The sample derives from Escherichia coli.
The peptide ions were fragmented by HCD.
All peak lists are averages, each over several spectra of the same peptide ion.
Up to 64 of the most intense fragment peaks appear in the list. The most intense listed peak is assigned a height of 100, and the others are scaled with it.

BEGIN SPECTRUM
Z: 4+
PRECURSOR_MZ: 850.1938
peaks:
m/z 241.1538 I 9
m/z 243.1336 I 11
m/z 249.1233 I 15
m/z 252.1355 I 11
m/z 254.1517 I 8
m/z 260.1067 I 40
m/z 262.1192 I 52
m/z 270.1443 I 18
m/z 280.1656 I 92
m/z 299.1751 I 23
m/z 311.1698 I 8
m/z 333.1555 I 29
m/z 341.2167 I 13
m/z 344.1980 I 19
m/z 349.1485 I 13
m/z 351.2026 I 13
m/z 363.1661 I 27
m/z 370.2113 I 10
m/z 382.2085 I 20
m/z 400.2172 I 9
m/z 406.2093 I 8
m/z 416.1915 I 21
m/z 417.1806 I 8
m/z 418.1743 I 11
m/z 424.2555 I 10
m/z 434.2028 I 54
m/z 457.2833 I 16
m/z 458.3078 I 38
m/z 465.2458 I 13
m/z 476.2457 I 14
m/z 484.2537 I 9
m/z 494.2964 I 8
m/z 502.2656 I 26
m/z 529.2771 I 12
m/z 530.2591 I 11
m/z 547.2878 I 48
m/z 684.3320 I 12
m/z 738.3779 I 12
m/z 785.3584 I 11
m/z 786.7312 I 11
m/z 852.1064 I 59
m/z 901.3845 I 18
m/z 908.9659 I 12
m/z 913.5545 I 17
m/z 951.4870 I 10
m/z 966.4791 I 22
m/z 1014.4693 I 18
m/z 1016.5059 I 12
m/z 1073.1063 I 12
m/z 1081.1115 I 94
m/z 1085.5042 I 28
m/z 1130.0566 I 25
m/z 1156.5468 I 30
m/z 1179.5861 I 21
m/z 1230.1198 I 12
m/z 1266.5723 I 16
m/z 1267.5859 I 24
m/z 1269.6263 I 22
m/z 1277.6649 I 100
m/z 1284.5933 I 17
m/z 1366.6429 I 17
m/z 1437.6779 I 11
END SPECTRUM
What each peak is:
m/z 458.3078: y4
m/z 913.5545: y8
m/z 457.2833: y8++
m/z 908.9659: y16++
m/z 966.4791: y17++
m/z 1130.0566: y20++
m/z 1179.5861: y21++
m/z 786.7312: y21+++
m/z 1277.6649: y23++
m/z 852.1064: y23+++
m/z 476.2457: b4
m/z 547.2878: b5
m/z 344.1980: b3-H2O
m/z 529.2771: b5-H2O
m/z 530.2591: b5-NH3
m/z 1269.6263: b24-H2O++
m/z 252.1355: internal APT-H2O
m/z 270.1443: internal APT
m/z 333.1555: internal FNA
m/z 363.1661: internal TFN
m/z 418.1743: internal KC(+57.02)E
m/z 434.2028: internal TFNA
m/z 494.2964: internal PTVPV
Interpretation: ITFNAPTVPVVNNVDVKC(+57.02)ETNGDAIRDALVR
Confidence in the match: highly likely
PTMs: carbamidomethylation on C18 | Molecular formula: C146H241N43O48S | Monoisotopic mass: 3396.7460 Da | Backbone bonds with an ion: 9 of 30 | Taxon: Escherichia coli | Order not shown by the fragments: I1-N4, P6-V8, P9-V10, N12-V14, V16-D23, A24-D27, A28-R31